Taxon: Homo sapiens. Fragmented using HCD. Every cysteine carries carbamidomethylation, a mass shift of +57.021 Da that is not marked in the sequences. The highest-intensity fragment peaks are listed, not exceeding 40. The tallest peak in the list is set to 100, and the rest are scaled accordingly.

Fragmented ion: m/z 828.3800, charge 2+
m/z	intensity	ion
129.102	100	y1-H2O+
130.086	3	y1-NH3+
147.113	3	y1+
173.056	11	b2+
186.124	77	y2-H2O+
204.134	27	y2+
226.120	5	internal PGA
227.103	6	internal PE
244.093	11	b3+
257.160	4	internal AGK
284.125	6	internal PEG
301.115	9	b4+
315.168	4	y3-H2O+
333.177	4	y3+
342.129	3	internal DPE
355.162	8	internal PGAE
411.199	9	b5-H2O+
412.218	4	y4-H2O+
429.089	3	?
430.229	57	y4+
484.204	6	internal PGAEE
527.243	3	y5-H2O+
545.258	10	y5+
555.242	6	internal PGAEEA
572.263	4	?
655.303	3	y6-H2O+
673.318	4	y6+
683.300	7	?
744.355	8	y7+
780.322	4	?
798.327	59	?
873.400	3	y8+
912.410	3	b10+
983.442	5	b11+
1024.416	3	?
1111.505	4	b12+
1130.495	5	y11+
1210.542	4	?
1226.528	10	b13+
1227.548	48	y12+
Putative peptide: DGAGKPGAEEAQDPEGK, probability 99%
Error: +1.2 ppm
Bond coverage: 13 of 16
Protein's organism: Homo sapiens
Neutral mass: 1654.745 Da
Residues whose order the peaks leave open: D1-G2, G7-E9